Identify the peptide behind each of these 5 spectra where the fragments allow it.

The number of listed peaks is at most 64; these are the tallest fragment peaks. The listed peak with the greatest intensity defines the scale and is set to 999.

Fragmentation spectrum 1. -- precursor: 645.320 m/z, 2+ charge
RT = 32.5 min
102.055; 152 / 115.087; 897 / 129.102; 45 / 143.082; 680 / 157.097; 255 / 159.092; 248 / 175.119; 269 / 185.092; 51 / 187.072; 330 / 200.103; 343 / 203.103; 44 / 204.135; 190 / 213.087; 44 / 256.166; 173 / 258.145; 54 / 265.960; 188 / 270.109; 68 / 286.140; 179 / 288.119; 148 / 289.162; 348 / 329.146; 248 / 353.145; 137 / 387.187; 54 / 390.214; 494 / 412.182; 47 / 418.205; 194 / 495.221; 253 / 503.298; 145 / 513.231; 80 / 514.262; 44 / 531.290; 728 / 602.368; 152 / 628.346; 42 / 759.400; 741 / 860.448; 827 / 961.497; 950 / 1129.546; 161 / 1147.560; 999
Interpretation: [Carbamyl]-VGETTIDLENR
Reliability: 90%
Other possibilities: n/a
Calculated monoisotopic mass: 1288.6259 Da
Explained intensity: 76%
Protein's organism: Mus musculus
Neutral mass: 1288.625 Da
Peak identities:
175.119	y1
289.162	y2
418.205	y3
531.290	y4
759.400	y6
860.448	y7
961.497	y8
1147.560	y10
143.082	b1
200.103	b2
329.146	b3
514.262	y4-NH3
1129.546	y10-H2O
412.182	b4-H2O
513.231	b5-H2O
115.087	a1
185.092	internal TT-H2O
187.072	internal GE
203.103	internal TT
270.109	internal GET-H2O
288.119	internal GET
102.055	immonium E

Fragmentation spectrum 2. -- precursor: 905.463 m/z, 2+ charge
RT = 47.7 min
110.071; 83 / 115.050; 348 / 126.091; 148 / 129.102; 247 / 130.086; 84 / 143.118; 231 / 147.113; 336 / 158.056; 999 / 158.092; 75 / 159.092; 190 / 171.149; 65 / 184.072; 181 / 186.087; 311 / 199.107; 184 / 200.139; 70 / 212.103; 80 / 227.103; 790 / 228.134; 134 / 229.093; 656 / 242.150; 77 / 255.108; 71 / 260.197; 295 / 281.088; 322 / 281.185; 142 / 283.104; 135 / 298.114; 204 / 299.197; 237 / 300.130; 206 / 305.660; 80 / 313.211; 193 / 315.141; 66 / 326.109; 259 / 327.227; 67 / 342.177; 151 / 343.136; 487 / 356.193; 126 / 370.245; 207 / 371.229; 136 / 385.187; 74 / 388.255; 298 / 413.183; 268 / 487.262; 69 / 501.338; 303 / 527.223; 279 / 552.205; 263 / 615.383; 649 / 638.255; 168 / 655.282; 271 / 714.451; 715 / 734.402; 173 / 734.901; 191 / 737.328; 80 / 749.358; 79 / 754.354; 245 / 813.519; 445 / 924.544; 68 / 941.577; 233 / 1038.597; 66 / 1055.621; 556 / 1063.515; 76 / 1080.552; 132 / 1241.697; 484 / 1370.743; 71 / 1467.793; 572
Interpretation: [Carbamyl]-NANPEWNQVVNLQIK
Reliability: 80%
Other possibilities: another sequence or form (confidence 20%)
Neutral mass: 1808.911 Da
Peak identities:
147.113	y1
260.197	y2
388.255	y3
501.338	y4
615.383	y5
714.451	y6
813.519	y7
941.577	y8
1055.621	y9
1241.697	y10
1370.743	y11
1467.793	y12
734.402	y12 2+
158.056	b1
229.093	b2
343.136	b3
129.102	y1-H2O
130.086	y1-NH3
370.245	y3-H2O
371.229	y3-NH3
924.544	y8-NH3
1038.597	y9-NH3
326.109	b3-NH3
552.205	b5-NH3
315.141	a3
158.092	internal AN-CO
186.087	internal AN
199.107	internal PE-CO
200.139	internal QV-CO
212.103	internal NP
227.103	internal PE
228.134	internal QV
242.150	internal LQ
342.177	internal NQV
356.193	internal NLQ
413.183	internal PEW
527.223	internal NPEW
655.282	internal PEWNQ
754.354	internal PEWNQV
159.092	immonium W
734.901	y12 2+ 13C

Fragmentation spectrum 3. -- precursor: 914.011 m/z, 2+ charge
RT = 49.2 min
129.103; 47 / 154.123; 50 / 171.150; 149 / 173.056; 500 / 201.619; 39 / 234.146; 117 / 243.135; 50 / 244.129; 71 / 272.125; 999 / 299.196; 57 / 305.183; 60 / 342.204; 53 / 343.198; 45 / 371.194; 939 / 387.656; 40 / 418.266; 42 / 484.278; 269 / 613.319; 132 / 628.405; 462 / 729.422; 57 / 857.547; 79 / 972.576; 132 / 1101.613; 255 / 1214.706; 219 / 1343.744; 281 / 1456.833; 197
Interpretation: [Carbamyl]-EVVIEIEDTKPLLASK
Reliability: 90%
Other possibilities: n/a
Calculated monoisotopic mass: 1826.0037 Da
Explained intensity: 93%
Protein's organism: Mus musculus
Neutral mass: 1826.007 Da
Peak identities:
234.146	y2
305.183	y3
418.266	y4
628.405	y6
857.547	y8
972.576	y9
1101.613	y10
1214.706	y11
1343.744	y12
1456.833	y13
173.056	b1
272.125	b2
371.194	b3
484.278	b4
613.319	b5
129.103	y1-H2O
244.129	a2
343.198	a3
243.135	internal IE
342.204	internal VIE

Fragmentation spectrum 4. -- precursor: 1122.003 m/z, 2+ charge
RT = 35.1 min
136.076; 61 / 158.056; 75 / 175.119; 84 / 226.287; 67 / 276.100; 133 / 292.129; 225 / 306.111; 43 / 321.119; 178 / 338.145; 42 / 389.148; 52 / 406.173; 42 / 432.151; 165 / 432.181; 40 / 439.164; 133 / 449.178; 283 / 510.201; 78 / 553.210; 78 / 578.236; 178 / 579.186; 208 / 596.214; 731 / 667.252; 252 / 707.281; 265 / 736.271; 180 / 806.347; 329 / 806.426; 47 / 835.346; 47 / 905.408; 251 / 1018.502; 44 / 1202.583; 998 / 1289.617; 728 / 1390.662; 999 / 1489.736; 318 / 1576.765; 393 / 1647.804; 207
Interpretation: [Carbamyl]-NYQM[Oxidation]ASVTSPSLVVEC[Carbamidomethyl]GGER
Reliability: 85%
Other possibilities: another sequence or form (confidence 15%)
Calculated monoisotopic mass: 2241.9994 Da
Explained intensity: 96%
Protein's organism: Mus musculus
Neutral mass: 2241.991 Da
Peak identities:
175.119	y1
578.236	y5
707.281	y6
806.347	y7
905.408	y8
1018.502	y9
1202.583	y11
1289.617	y12
1390.662	y13
1489.736	y14
1576.765	y15
1647.804	y16
158.056	b1
321.119	b2
449.178	b3
596.214	b4
667.252	b5
432.151	b3-NH3
579.186	b4-NH3
736.271	b6-H2O
835.346	b7-H2O
276.100	internal QM[Oxidation]
292.129	internal YQ
306.111	internal M[Oxidation]AS
389.148	internal VEC[Carbamidomethyl]
439.164	internal YQM[Oxidation]
510.201	internal YQM[Oxidation]A
136.076	immonium Y

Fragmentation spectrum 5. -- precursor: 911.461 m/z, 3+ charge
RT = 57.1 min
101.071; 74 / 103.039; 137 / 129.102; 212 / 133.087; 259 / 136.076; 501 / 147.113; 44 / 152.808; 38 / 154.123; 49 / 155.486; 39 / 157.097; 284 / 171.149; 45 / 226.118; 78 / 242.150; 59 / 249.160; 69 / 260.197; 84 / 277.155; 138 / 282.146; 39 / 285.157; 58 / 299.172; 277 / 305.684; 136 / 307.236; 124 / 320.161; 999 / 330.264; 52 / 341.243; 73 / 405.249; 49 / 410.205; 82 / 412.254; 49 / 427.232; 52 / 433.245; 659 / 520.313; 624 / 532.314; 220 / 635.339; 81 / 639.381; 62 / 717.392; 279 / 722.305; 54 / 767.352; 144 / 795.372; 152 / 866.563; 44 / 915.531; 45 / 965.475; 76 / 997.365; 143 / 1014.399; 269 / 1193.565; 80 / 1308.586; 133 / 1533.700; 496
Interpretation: [Carbamyl]-IYIVQGLQLQPQDNNGLC[Carbamidomethyl]DPYIK
Reliability: 90%
Other possibilities: n/a
Calculated monoisotopic mass: 2731.3640 Da
Explained intensity: 78%
Protein's organism: Mus musculus
Neutral mass: 2731.361 Da
Peak identities:
147.113	y1
260.197	y2
520.313	y4
635.339	y5
795.372	y6
965.475	y8
1193.565	y10
1308.586	y11
1533.700	y13
767.352	y13 2+
157.097	b1
320.161	b2
433.245	b3
532.314	b4
717.392	b6
129.102	a1
405.249	a3
226.118	internal QP
242.150	internal LQ
249.160	internal YI-CO
277.155	internal YI
285.157	internal VQG
299.172	internal QGL
412.254	internal GLQL
427.232	internal QGLQ
101.071	immonium Q
136.076	immonium Y

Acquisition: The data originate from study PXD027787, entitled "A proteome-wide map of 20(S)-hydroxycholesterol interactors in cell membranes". Origin (species): Mus musculus. Sample conditions: strain: NIH3T3; material: cell lysate; extract: biotinylated 20(S)-hydroxycholesterol probe pulldown. Digestion: trypsin. Fragmented by HCD.